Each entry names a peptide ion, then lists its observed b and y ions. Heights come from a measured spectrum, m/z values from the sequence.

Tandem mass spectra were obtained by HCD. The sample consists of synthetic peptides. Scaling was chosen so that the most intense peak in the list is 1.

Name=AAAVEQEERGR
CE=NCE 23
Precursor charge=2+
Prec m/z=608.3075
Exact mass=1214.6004
mass         Relative     Annotation
143.081      0.250        b2
175.119      0.483        y1
214.119      0.567        b3
232.140      0.267        y2
313.187      0.383        b4
387.696      1.000        y6²⁺
388.242      0.983        y3
442.230      0.267        b5
501.752      0.167        y8²⁺
517.284      0.450        y4
537.270      0.517        y9²⁺
570.288      0.200        b6
699.331      0.283        b7
828.373      0.317        b8
903.428      0.233        y7
984.474      0.150        b9
1041.496     0.200        b10
END

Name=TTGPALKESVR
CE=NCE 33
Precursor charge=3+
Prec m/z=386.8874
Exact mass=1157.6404
mass         Relative     Annotation
175.119      0.330        y1
203.103      0.220        b2
274.187      0.070        y2
309.682      0.130        y5²⁺
361.219      0.500        y3
366.224      0.150        y6²⁺
401.743      0.200        y7²⁺
450.269      0.860        y8²⁺
478.780      0.930        y9²⁺
490.262      0.980        y4
529.304      0.290        y10²⁺
618.357      1.000        y5
731.441      0.600        y6
802.478      0.490        y7
899.531      0.070        y8
956.552      0.020        y9
END

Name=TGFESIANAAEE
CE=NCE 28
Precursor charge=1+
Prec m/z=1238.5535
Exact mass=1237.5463
mass         Relative     Annotation
148.060      0.030        y1
306.145      0.200        b3
348.140      0.140        y3
419.177      0.070        y4
435.187      0.510        b4
522.219      0.370        b5
533.220      0.120        y5
604.257      0.270        y6
635.304      0.300        b6
706.341      0.360        b7
717.341      0.090        y7
804.373      0.110        y8
820.384      0.150        b8
891.421      1.000        b9
962.458      0.310        b10
1091.500     0.160        b11
END

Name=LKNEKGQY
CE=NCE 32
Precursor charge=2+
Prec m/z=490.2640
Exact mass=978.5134
mass         Relative     Annotation
182.081      1.000        y1
242.186      0.140        b2
310.140      0.030        y2
356.229      0.040        b3
433.722      0.220        y7²⁺
485.272      0.030        b4
495.256      0.110        y4
624.299      0.060        y5
670.388      0.060        b6
738.342      0.410        y6
798.447      0.580        b7
866.437      0.090        y7
END

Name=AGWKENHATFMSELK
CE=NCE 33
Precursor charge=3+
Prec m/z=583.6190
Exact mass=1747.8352
mass         Relative     Annotation
129.066      0.162        b2
147.113      0.743        y1
260.197      0.771        y2
315.145      0.108        b3
389.239      0.054        y3
412.196      0.878        b7²⁺
447.714      0.230        b8²⁺
476.271      0.270        y4
498.238      0.297        b9²⁺
532.266      0.135        y9²⁺
571.773      0.135        b10²⁺
572.283      0.216        b5
589.287      0.135        y10²⁺
607.312      0.338        y5
637.293      0.054        b11²⁺
653.808      0.054        y11²⁺
686.326      0.297        b6
717.856      0.338        y12²⁺
754.380      0.500        y6
823.385      0.216        b7
839.406      0.041        y14²⁺
855.428      1.000        y7
894.422      0.068        b8
926.465      0.473        y8
995.469      0.041        b9
END

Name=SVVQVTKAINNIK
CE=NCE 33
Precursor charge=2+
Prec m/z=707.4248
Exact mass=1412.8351
mass         Relative     Annotation
147.113      0.310        y1
187.108      0.940        b2
260.197      0.130        y2
286.176      0.390        b3
374.240      0.090        y3
400.753      0.020        y7²⁺
414.235      0.380        b4
451.277      0.040        y8²⁺
488.283      0.290        y4
500.811      0.080        y9²⁺
513.303      0.140        b5
520.809      0.020        b10²⁺
564.840      0.260        y10²⁺
577.830      0.080        b11²⁺
601.367      0.220        y5
614.375      0.730        y11²⁺
634.372      0.010        b12²⁺
663.909      0.040        y12²⁺
672.404      0.470        y6
742.446      0.030        b7
800.499      0.330        y7
813.483      0.130        b8
901.547      1.000        y8
926.567      0.100        b9
1000.615     0.630        y9
1040.610     0.090        b10
1128.674     0.330        y10
1154.653     0.120        b11
1227.742     0.170        y11
1267.737     0.030        b12
END

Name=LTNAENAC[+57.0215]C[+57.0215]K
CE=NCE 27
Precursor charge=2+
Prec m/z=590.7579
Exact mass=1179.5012
mass         Relative     Annotation
147.113      0.060        y1
215.139      0.420        b2
307.143      0.130        y2
329.182      0.110        b3
400.219      0.110        b4
426.671      0.040        y7²⁺
467.174      0.180        y3
483.692      0.170        y8²⁺
529.262      0.040        b5
534.216      0.220        y9²⁺
538.211      0.160        y4
643.305      0.010        b6
652.254      0.390        y5
714.342      0.020        b7
781.297      0.540        y6
852.334      0.490        y7
966.377      1.000        y8
1067.424     0.230        y9
END

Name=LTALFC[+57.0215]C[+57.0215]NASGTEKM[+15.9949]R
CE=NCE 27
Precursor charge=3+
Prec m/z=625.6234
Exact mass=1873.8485
mass         Relative     Annotation
175.119      0.030        y1
215.139      0.240        b2
286.176      0.100        b3
322.154      0.010        y2
399.260      0.030        b4
412.700      0.010        y7²⁺
450.249      0.020        y3
505.240      0.020        y9²⁺
546.329      0.020        b5
579.292      0.030        y4
585.255      0.150        y10²⁺
665.271      0.480        y11²⁺
680.340      0.020        y5
737.361      0.050        y6
738.805      1.000        y12²⁺
795.347      0.410        y13²⁺
824.393      0.080        y7
830.866      0.770        y14²⁺
881.389      0.270        y15²⁺
895.430      0.030        y8
1009.473     0.030        y9
1169.504     0.030        y10
1329.534     0.020        y11
END

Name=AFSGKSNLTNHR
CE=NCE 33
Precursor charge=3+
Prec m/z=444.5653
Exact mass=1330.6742
mass         Relative     Annotation
175.119      0.290        y1
213.614      0.020        y3²⁺
219.113      0.190        b2
264.138      0.040        y4²⁺
306.145      0.020        b3
312.178      0.140        y2
320.680      0.020        y5²⁺
377.701      0.020        y6²⁺
421.217      0.080        y7²⁺
426.221      0.330        y3
485.265      0.240        y8²⁺
513.776      0.320        y9²⁺
527.268      0.670        y4
557.292      1.000        y10²⁺
630.826      0.150        y11²⁺
640.353      0.200        y5
692.336      0.050        b7
754.395      0.300        y6
841.427      0.860        y7
969.522      0.030        y8
1026.544     0.030        y9
END

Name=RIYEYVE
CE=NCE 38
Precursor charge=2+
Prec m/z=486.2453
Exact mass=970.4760
mass         Relative     Annotation
148.060      0.390        y1
247.129      0.060        y2
270.192      0.040        b2
433.256      0.090        b3
562.298      1.000        b4
725.362      0.540        b5
824.430      0.040        b6
END

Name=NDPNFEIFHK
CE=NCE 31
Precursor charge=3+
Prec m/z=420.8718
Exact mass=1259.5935
mass         Relative     Annotation
147.113      0.290        y1
216.124      0.150        y3²⁺
230.077      0.370        b2
272.666      0.110        y4²⁺
284.172      0.850        y2
327.130      0.070        b3
410.721      0.160        y6²⁺
431.240      0.960        y3
441.173      0.050        b4
467.743      0.220        y7²⁺
516.269      1.000        y8²⁺
544.324      0.610        y4
588.241      0.030        b5
673.367      0.510        y5
820.435      0.520        y6
934.478      0.480        y7
END

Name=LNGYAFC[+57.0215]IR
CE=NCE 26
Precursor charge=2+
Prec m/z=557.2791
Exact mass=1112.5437
mass         Relative     Annotation
175.119      0.070        y1
228.134      0.340        b2
285.156      0.150        b3
288.203      0.050        y2
415.205      0.010        y6²⁺
448.234      0.150        y3
595.302      0.530        y4
666.339      1.000        y5
829.403      0.210        y6
886.424      0.920        y7
1000.467     0.190        y8
END

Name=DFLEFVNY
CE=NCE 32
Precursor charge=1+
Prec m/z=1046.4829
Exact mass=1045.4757
mass         Relative     Annotation
263.103      1.000        b2
296.124      0.210        y2
376.187      0.920        b3
505.229      0.870        b4
652.298      0.290        b5
751.366      0.070        b6
END